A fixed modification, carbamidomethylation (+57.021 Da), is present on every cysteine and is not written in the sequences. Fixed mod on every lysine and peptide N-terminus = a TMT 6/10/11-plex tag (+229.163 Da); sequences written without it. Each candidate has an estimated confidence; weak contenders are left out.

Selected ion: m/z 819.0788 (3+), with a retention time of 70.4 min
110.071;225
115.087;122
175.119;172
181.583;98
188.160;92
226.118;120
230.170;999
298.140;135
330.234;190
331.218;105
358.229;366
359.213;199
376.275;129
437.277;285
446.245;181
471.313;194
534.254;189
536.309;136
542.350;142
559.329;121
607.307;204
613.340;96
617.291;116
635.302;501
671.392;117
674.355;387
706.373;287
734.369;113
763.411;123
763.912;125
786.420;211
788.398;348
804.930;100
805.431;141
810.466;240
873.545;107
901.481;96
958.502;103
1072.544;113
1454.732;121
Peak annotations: {"175.119": "y1", "230.170": "tag ion", "331.218": "a1", "359.213": "b1", "437.277": "y5 2+", "446.245": "b2", "536.309": "y7-H3PO4 2+", "559.329": "b3", "674.355": "b4", "786.420": "prec-H3PO4 3+", "788.398": "b5", "873.545": "y5", "901.481": "b6", "958.502": "b7", "1072.544": "b8"}
Proposed peptide: ESIDNLGNVDT[Phospho]DNNIKR
P(correct): 99%
Modifications: phosphorylation on T11
Monoisotopic mass: 2454.2157 Da
Precursor error: -0.5 ppm
Cleavages seen: 10 of 16
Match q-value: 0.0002
Taxon: Plasmodium falciparum
Precursor neutral mass: 2454.215 Da

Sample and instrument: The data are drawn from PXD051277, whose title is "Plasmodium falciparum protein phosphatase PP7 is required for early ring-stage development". Sample species: Plasmodium falciparum 3D7. Protease used: trypsin. Run on Orbitrap Eclipse, fragmented with HCD.